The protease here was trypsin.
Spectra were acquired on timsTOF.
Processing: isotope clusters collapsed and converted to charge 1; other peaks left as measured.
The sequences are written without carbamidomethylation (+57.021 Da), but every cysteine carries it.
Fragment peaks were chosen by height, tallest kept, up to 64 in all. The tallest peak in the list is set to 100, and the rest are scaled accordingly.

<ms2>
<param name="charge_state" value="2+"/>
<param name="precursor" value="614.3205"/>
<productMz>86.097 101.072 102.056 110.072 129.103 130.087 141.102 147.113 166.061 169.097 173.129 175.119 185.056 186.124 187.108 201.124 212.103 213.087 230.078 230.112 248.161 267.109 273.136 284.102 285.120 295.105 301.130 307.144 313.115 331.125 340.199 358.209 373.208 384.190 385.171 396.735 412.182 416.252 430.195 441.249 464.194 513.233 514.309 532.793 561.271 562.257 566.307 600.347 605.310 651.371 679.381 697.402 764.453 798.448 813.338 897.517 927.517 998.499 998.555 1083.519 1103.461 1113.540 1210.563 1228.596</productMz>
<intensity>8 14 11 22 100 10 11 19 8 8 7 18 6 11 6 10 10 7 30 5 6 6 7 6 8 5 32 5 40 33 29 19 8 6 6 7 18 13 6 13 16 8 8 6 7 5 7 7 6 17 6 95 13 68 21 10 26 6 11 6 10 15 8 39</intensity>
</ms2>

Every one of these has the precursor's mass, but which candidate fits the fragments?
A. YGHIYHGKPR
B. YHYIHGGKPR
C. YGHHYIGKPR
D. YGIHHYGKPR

B
Matched b and y ions: 2 for A, 8 for B, 2 for C and 2 for D.

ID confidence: 99%
Peak labels: 86.097 imm(L/I), 110.072 imm(H), 175.119 y(1), 273.136 a(2), 301.130 b(2), 464.194 b(3), 514.309 y(5), 532.793 y(9)++, 651.371 y(6), 764.453 y(7), 927.517 y(8)